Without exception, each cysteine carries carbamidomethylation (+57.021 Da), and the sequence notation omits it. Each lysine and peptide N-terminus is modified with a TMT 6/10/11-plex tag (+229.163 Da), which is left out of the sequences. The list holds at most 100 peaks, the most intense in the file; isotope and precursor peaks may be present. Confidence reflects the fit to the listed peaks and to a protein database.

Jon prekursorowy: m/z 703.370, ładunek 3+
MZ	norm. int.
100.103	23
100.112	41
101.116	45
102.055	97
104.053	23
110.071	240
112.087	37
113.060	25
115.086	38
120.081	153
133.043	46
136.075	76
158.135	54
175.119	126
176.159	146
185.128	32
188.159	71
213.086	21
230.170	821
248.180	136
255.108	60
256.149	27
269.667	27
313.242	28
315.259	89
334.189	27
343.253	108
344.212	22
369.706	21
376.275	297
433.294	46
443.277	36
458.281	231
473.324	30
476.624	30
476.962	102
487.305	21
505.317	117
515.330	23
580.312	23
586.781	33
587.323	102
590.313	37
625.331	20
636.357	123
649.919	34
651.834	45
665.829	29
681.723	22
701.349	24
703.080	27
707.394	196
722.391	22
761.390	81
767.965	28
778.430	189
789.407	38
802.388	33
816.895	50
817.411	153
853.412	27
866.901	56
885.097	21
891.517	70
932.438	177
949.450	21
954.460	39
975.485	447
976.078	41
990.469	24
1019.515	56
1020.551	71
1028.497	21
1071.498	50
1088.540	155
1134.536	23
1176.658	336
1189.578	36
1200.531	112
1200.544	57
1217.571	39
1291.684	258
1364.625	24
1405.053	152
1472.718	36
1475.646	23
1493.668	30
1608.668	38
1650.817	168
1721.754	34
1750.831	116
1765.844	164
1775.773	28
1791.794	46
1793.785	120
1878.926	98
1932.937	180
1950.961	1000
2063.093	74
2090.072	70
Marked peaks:
- 102.055: E immonium
- 104.053: M immonium
- 112.087: R-NH3 immonium
- 230.170: cleaved tag
- 315.259: a1
- 343.253: b1
- 376.275: y1
- 458.281: b2
- 487.305: y2-H2O
- 505.317: y2
- 587.323: b3
- 636.357: y3
- 665.829: b9++
- 701.349: b10++
- 707.394: y4
- 761.390: y11++
- 778.430: y5
- 802.388: b12++
- 817.411: b5
- 891.517: y6
- 932.438: b6
- 1020.551: y7
- 1088.540: b7
- 1176.658: y8
- 1189.578: a8
- 1200.544: b8-NH3
- 1217.571: b8
- 1291.684: y9
- 1650.817: y12
- 1765.844: y13
Potential peptides:
- IDETEDRELAAMEK (99%)
Modified residues: only the fixed ones
Calculated mass: 2107.0873 Da
Share of listed intensity explained: 46%
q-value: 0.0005
Protein match: Tropomyosin (NEMVEDRAFT_v1g210012, A7SC63)
Position in protein: 21-34
Organism: Nematostella vectensis
Observed mass: 2107.088 Da
Residues the ladder does not order: T4-E5

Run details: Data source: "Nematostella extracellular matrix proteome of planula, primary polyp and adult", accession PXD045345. This sample is of Nematostella vectensis origin. Recorded for this sample: material: decellularized mesoglea (extracellular matrix). Peptides were generated by digestion with trypsin. MS instrument: Q Exactive.